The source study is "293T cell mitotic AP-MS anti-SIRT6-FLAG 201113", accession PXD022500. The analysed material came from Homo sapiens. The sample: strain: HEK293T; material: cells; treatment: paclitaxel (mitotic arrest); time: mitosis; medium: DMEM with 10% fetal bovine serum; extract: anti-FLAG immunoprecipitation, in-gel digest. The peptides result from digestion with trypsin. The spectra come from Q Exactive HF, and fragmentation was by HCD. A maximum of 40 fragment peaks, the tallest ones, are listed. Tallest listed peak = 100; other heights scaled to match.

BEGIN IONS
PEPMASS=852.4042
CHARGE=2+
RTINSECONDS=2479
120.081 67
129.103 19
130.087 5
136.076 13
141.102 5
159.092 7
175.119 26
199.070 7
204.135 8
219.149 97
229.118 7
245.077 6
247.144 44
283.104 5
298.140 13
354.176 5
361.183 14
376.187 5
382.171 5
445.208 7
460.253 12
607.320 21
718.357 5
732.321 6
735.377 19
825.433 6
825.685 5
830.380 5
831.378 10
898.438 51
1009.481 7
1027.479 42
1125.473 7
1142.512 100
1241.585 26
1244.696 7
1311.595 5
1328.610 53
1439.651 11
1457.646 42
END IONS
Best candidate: FVESVDEYQFVE[+57.0215]R
Match confidence: 90%
Theoretical neutral mass: 1702.7839 Da; Mass error: +5.9 ppm; Explained intensity: 86%; Bonds covered: 11 of 12; Protein match: Large ribosomal subunit protein mL49 (MRPL49, Q13405); Observed mass: 1702.794 Da; Order taken from the database: F1-V2
Marked peaks: y1 at 175.119 | y2 at 361.183 | y3 at 460.253 | y4 at 607.320 | y5 at 735.377 | y6 at 898.438 | y7 at 1027.479 | y8 at 1142.512 | y9 at 1241.585 | y10 at 1328.610 | y11 at 1457.646 | b2 at 247.144 | b3 at 376.187 | y5-NH3 at 718.357 | y7-H2O at 1009.481 | y8-NH3 at 1125.473 | y10-NH3 at 1311.595 | y11-H2O at 1439.651 | b4-H2O at 445.208 | a2 at 219.149 | VE internal at 229.118 | DE internal at 245.077 | imm. F at 120.081 | imm. Y at 136.076